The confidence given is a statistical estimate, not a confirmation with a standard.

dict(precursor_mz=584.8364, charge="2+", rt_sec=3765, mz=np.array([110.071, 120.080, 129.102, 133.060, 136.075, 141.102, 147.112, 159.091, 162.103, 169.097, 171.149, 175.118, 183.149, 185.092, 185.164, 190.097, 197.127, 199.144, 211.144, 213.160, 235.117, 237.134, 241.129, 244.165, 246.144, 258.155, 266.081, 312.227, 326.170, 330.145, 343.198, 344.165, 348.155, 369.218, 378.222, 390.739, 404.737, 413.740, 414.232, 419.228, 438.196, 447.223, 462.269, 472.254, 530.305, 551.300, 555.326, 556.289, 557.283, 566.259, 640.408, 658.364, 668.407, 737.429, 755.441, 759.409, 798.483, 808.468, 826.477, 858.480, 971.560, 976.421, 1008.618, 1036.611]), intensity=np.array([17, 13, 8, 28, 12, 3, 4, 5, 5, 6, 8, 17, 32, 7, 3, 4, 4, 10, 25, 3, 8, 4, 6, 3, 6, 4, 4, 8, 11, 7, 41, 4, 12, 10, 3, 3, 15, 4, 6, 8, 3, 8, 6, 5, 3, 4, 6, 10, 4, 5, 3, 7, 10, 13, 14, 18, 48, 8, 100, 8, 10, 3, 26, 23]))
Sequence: TRPSLLSAPIN (prob. 0.99)
Formula: C51H89N15O16
Share of listed intensity explained: 64%
Bonds covered: 7 of 10
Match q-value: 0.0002
From protein: Lysosomal amino acid transporter 1 homolog (SLC66A1, Q6ZP29)
Position in protein: 123-133
Neutral mass: 1167.658 Da
Termini: one end was not made by the enzyme
Peak assignments: b8 826.48, a8 798.48, y3 343.20, internal PI-CO 183.15, y1 133.06, a10 1008.62, internal PI 211.14, b10 1036.61, b8-H2O^2 404.74, b7 755.44, b7-H2O 737.43, y3-NH3 326.17, b6 668.41, b7-H2O^2 369.22, b8-H2O 808.47, internal PS 185.09, b9^2 462.27, b2-NH3 241.13, b5 555.33, internal AP 169.10, y4 414.23, y2 246.14, b8^2 413.74, b2 258.16, internal AP-CO 141.10, b7^2 378.22

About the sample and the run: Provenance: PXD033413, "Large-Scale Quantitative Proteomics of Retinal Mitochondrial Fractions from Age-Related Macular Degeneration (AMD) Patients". The specimen is from Homo sapiens. Conditions of this sample: material: retinal pigment epithelium, organelle-enriched fraction; clinical group: early AMD (Minnesota Grading System stage 2). Peptides were produced with trypsin as the protease. Tandem mass spectra were obtained on Orbitrap Fusion Lumos.